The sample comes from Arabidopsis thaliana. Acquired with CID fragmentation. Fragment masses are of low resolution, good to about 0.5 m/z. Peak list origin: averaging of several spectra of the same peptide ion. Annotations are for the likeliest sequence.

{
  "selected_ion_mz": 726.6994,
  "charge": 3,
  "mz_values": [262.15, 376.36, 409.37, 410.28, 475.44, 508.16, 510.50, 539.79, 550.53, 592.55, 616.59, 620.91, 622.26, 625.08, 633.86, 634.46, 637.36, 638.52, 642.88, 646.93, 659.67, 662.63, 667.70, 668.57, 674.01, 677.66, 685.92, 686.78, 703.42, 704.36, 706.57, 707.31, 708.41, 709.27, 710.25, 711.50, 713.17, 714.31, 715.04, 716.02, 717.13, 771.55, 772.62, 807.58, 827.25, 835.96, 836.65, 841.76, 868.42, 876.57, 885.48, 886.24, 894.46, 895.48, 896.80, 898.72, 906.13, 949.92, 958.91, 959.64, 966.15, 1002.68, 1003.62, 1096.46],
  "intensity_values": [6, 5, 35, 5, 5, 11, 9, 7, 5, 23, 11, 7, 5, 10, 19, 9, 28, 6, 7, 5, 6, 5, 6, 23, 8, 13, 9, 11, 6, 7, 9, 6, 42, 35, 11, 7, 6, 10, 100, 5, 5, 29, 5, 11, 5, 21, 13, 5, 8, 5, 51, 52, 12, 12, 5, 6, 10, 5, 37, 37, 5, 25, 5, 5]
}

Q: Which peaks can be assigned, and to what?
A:
262.15 y2 +SR
409.37 y3 +F
637.36 y5 +EV
708.41 y6 +A
807.58 y7 +V
894.46 y8 +S
376.36 b1 +[iTRAQ8plex]-A
475.44 b2 +V
895.48 b5 +C[Carbamidomethyl]M[Oxidation]I
1096.46 b7 +SN
592.55 b8++ +S
686.78 b10++ +TS
771.55 b12++ +VA
835.96 b13++ +E
885.48 b14++ +V
958.91 b15++ +F
1002.68 b16++ +S
410.28 y3 M+1
638.52 y5 M+1

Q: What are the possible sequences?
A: [iTRAQ8plex]-AVC[Carbamidomethyl]M[Oxidation]ISNSTSVAEVFSR
Chance of being right: 0.99
Not ruled out: -